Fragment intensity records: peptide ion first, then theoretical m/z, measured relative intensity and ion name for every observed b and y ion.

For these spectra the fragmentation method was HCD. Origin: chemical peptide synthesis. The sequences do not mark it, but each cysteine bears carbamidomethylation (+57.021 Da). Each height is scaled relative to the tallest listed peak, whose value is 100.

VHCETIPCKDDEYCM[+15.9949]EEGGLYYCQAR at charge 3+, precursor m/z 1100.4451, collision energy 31
175.119 15.23 "y1"; 237.135 100.00 "b2"; 246.156 10.80 "y2";
374.215 8.45 "y3"; 397.165 29.03 "b3"; 526.208 15.76 "b4";
534.245 26.64 "y4"; 627.255 27.22 "b5"; 697.309 31.59 "y5";
740.340 45.09 "b6"; 860.372 37.21 "y6"; 908.360 17.61 "y14^2";
973.456 9.35 "y7"; 1030.477 19.41 "y8"; 1087.499 59.96 "y9";
1216.542 23.84 "y10"; 1280.498 20.89 "y20^2"; 1345.584 16.20 "y11";
1532.100 4.99 "y24^2"

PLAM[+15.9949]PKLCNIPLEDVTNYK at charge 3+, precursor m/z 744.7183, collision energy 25
147.113 1.71 "y1"; 211.144 11.33 "b2"; 282.181 5.83 "b3";
310.176 1.73 "y2"; 384.228 0.47 "b7^2"; 424.219 2.31 "y3";
429.217 17.60 "b4"; 464.243 2.33 "b8^2"; 521.265 14.61 "b9^2";
525.267 4.26 "y4"; 526.269 1.89 "b5"; 539.774 50.63 "y9^2";
577.807 30.98 "b10^2"; 624.335 3.95 "y5"; 626.333 4.52 "b11^2";
653.338 0.46 "y11^2"; 654.364 1.33 "b6"; 682.875 1.58 "b12^2";
733.353 0.64 "y12^2"; 739.362 8.43 "y6"; 747.396 1.27 "b13^2";
767.448 1.51 "b7"; 804.910 2.48 "b14^2"; 853.943 0.59 "y14^2";
854.444 1.14 "b15^2"; 868.405 13.92 "y7"; 902.469 7.68 "y15^2";
927.479 1.94 "b8"; 961.989 1.21 "b17^2"; 975.987 2.11 "y16^2";
981.489 9.44 "y8"; 1011.505 12.66 "y17^2"; 1041.522 9.63 "b9";
1043.521 1.67 "b18^2"; 1068.047 3.05 "y18^2"; 1078.542 100.00 "y9";
1154.606 16.32 "b10"; 1191.626 1.97 "y10"; 1305.668 0.45 "y11"

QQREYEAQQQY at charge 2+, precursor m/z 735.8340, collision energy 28
182.081 27.73 "y1"; 257.124 53.52 "b2"; 310.140 50.05 "y2";
353.169 0.35 "b5^2"; 413.226 8.29 "b3"; 417.691 7.12 "b6^2";
438.198 20.42 "y3"; 453.209 14.48 "b7^2"; 517.239 40.23 "b8^2";
542.268 11.45 "b4"; 566.257 5.55 "y4"; 581.268 55.18 "b9^2";
637.294 14.76 "y5"; 645.297 32.76 "b10^2"; 705.331 23.60 "b5";
766.337 2.04 "y6"; 834.374 59.18 "b6"; 905.411 60.64 "b7";
929.400 0.67 "y7"; 1033.470 100.00 "b8"; 1161.528 66.89 "b9";
1214.544 5.39 "y9"; 1289.587 2.46 "b10"

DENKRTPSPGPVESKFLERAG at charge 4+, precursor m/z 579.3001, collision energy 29
245.077 30.64 "b2"; 346.690 13.23 "y6^2"; 432.220 31.81 "y4";
454.253 65.53 "y8^2"; 462.917 12.81 "y13^3"; 464.728 8.12 "b8^2";
518.775 20.37 "y9^2"; 541.765 34.08 "b10^2"; 545.304 57.37 "y5";
590.632 14.15 "b16^3"; 616.835 11.97 "y11^2"; 639.826 27.08 "b12^2";
645.346 8.27 "y12^2"; 652.694 12.45 "y18^3"; 690.708 30.32 "y19^3";
692.373 100.00 "y6"; 693.872 44.60 "y13^2"; 704.347 75.63 "b13^2";
737.388 14.87 "y14^2"; 744.363 9.35 "b6"; 747.863 36.60 "b14^2";
811.910 26.93 "b15^2"

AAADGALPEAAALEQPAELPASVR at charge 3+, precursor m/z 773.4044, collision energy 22
143.081 3.03 "b2"; 175.119 3.46 "y1"; 214.119 2.52 "b3";
265.158 3.78 "y5^2"; 274.187 1.57 "y2"; 329.146 5.62 "b4";
361.219 1.66 "y3"; 386.167 2.57 "b5"; 421.740 0.84 "y8^2";
432.257 1.27 "y4"; 457.204 13.45 "b6"; 470.267 87.21 "y9^2";
529.309 42.02 "y5"; 534.296 14.09 "y10^2"; 570.288 49.39 "b7";
598.817 3.37 "y11^2"; 642.393 12.93 "y6"; 655.359 2.57 "y12^2";
690.878 2.14 "y13^2"; 726.396 1.48 "y14^2"; 771.436 13.84 "y7";
796.384 3.95 "b9"; 842.473 8.56 "y8"; 867.421 7.34 "b10";
874.963 39.65 "y17^2"; 931.505 6.81 "y18^2"; 938.458 8.95 "b11";
939.526 100.00 "y9"; 1009.495 23.54 "b12"; 1067.584 11.91 "y10";
1122.579 11.88 "b13"; 1196.627 6.02 "y11"; 1251.622 9.69 "b14";
1309.711 2.28 "y12"; 1379.680 15.66 "b15"

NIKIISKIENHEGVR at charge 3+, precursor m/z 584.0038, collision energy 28
175.119 22.51 "y1"; 228.134 21.03 "b2"; 299.159 3.04 "y5^2";
331.209 9.73 "y3"; 356.180 6.15 "y6^2"; 356.229 4.56 "b3";
420.702 3.68 "y7^2"; 460.251 10.64 "y4"; 469.313 9.20 "b4";
477.244 10.91 "y8^2"; 541.291 11.71 "y9^2"; 584.807 55.76 "y10^2";
597.310 9.18 "y5"; 641.349 48.51 "y11^2"; 697.891 82.96 "y12^2";
711.353 12.85 "y6"; 761.939 100.00 "y13^2"; 840.396 13.81 "y7";
953.480 11.58 "y8"; 1168.607 4.50 "y10"

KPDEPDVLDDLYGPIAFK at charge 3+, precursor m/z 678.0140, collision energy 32
147.113 11.74 "y1"; 183.113 1.08 "y3^2"; 226.155 2.58 "b2";
288.181 4.96 "y5^2"; 294.181 19.58 "y2"; 341.182 2.74 "b3";
341.656 2.48 "b6^2"; 365.218 23.80 "y3"; 391.190 3.33 "b7^2";
398.224 3.47 "y7^2"; 447.732 5.36 "b8^2"; 470.225 12.40 "b4";
478.302 2.22 "y4"; 505.245 5.30 "b9^2"; 562.759 8.29 "b10^2";
567.277 1.12 "b5"; 575.355 25.56 "y5"; 619.301 1.15 "b11^2";
632.377 91.60 "y6"; 682.304 30.40 "b6"; 729.343 1.28 "b13^2";
781.373 88.04 "b7"; 795.440 100.00 "y7"; 834.412 1.42 "b15^2";
894.457 13.50 "b8"; 908.524 10.24 "y8"; 1009.484 7.60 "b9";
1023.551 11.43 "y9"; 1124.511 55.57 "b10"; 1138.578 19.13 "y10";
1237.595 16.13 "b11"; 1251.662 1.67 "y11"; 1400.658 1.16 "b12";
1457.679 1.73 "b13"

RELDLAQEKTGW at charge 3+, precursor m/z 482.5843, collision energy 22
205.097 5.91 "y1"; 257.635 1.07 "b4^2"; 262.119 2.27 "y2";
286.151 0.77 "b2"; 310.656 0.63 "y5^2"; 314.177 5.40 "b5^2";
349.695 17.26 "b6^2"; 363.166 1.82 "y3"; 374.685 15.36 "y6^2";
399.235 1.51 "b3"; 410.203 7.50 "y7^2"; 413.725 1.95 "b7^2";
466.745 0.83 "y8^2"; 478.246 1.04 "b8^2"; 491.261 10.61 "y4";
514.262 44.82 "b4"; 592.817 2.81 "b10^2"; 620.304 40.38 "y5";
627.346 100.00 "b5"; 698.383 36.13 "b6"; 748.362 43.14 "y6";
819.400 7.76 "y7"; 826.442 3.39 "b7"; 955.484 1.34 "b8"

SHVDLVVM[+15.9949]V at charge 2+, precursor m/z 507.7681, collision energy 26
118.086 10.69 "y1"; 225.098 12.85 "b2"; 265.122 61.91 "y2";
324.167 7.70 "b3"; 326.177 4.43 "b6^2"; 364.190 18.16 "y3";
375.711 18.73 "b7^2"; 439.194 6.23 "b4"; 449.229 15.10 "b8^2";
552.278 33.52 "b5"; 651.346 100.00 "b6"; 750.414 93.90 "b7";
897.450 18.55 "b8"